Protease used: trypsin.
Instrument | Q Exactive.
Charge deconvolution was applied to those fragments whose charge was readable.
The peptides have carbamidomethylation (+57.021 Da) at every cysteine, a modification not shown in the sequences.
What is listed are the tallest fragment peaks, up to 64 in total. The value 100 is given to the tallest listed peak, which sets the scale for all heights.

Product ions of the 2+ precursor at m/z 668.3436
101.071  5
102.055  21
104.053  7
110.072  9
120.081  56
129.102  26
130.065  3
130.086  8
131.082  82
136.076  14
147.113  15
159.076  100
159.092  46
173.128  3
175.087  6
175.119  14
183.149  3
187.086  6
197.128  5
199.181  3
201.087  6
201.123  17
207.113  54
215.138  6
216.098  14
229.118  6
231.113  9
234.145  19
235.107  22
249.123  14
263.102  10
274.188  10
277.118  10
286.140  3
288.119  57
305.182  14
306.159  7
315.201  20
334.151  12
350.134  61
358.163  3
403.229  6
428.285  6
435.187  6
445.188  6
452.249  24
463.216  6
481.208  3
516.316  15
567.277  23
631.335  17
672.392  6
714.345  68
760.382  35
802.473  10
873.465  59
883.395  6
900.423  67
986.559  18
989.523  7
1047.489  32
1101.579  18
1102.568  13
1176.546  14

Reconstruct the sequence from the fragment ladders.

At charge 2+, a precursor m/z of 668.3436 gives a neutral mass of 1334.673 Da.

y ladder from the C-terminus, baseline water + proton = 19.018:
y1 175.119: +156.101 = R
y2 274.188: +99.069 = V
y3 403.229: +129.041 = E
y4 516.316: +113.087 = L/I
y5 631.335: +115.019 = D
y6 760.382: +129.047 = E
y7 873.465: +113.083 = L/I
y8 986.559: +113.094 = L/I
y9 1101.579: +115.020 = D
Final y -> MH+: 234.10 = a gap, perhaps A + Y, or F + S, or H + P

b ladder, read from the N-terminal end, beginning with a proton (1.007):
b2 235.107: +234.100 = a gap, perhaps A + Y, or F + S, or H + P
b3 350.134: +115.027 = D
b4 463.216: +113.082 = L/I

That gives [gap 234.100]DLLEDLEVR; these steps do not settle the rest. Read L as L or I.

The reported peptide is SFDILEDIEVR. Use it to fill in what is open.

- SF: calculated 234.100, observed 234.100
Total: 1334.672 Da calculated, 1334.673 Da from the precursor.

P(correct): 99%
Peak assignments:
175.119 → y1
274.188 → y2
403.229 → y3
516.316 → y4
631.335 → y5
760.382 → y6
873.465 → y7
986.559 → y8
1101.579 → y9
235.107 → b2
350.134 → b3
463.216 → b4
207.113 → a2
358.163 → int LED
102.055 → imm(E)
120.081 → imm(F)